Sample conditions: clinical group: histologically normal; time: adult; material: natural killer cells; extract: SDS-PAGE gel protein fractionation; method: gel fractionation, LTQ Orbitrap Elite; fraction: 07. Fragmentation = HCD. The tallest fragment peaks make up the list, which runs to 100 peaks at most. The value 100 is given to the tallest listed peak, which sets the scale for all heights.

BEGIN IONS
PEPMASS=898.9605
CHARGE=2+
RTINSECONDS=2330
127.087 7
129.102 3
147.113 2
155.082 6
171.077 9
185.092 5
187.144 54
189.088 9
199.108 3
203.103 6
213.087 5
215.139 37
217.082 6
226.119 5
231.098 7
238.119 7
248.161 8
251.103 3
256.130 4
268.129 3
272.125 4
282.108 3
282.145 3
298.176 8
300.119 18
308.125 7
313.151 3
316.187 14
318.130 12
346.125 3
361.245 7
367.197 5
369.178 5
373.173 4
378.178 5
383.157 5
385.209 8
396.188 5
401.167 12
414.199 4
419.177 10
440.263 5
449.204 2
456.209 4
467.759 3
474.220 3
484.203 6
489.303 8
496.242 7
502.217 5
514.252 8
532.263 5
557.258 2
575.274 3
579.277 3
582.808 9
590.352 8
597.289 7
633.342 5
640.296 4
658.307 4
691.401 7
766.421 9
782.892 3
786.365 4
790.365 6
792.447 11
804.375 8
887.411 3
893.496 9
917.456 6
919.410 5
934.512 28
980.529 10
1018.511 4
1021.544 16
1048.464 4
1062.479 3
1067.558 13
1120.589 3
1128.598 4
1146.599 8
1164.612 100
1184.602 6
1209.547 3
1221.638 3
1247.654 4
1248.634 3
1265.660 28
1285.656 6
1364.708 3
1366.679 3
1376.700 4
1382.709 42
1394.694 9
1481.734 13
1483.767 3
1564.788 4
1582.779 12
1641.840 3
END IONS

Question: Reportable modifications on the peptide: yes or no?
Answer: No.

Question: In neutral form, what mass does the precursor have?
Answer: 1795.906 Da, calculated as (m/z − 1.00728) × 2.

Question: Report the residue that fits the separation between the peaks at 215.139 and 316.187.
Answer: The match is threonine (T): gap 101.048, residue mass 101.048.

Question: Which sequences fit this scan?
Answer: TITSETPSSTTTTQITK [high, 99%]

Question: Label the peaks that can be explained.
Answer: 1164.612: y11+, 187.144: a2+, 215.139: b2+, 1265.660: y12+, 300.119: int. TSE-H2O, 316.187: b3+, 1481.734: y14+, 1067.558: y10+, 318.130: int. TSE, 1582.779: y15+, 792.447: y7+, 419.177: int. TSET, 980.529: y9+, 189.088: int. TS, 1394.694: y13+, 582.808: y11++, 171.077: int. TS-H2O, 893.496: y8+, 590.352: y5+, 298.176: b3-H2O+, 489.303: y4+, 514.252: b5-H2O+, 1146.599: y11-H2O+, 385.209: b4-H2O+, 248.161: y2+, 361.245: y3+, 231.098: int. ET, 691.401: y6+, 203.103: int. TT, 217.082: int. SE, 185.092: int. PS, 532.263: b5+, 213.087: int. ET-H2O, 1376.700: y13-H2O+, 1247.654: y12-H2O+, 272.125: int. PSS, 373.173: int. TPSS, 129.102: y1-H2O+, 474.220: int. PSSTT, 199.108: int. TP, 782.892: y15-H2O++, 1248.634: y12-NH3+, 147.113: y1+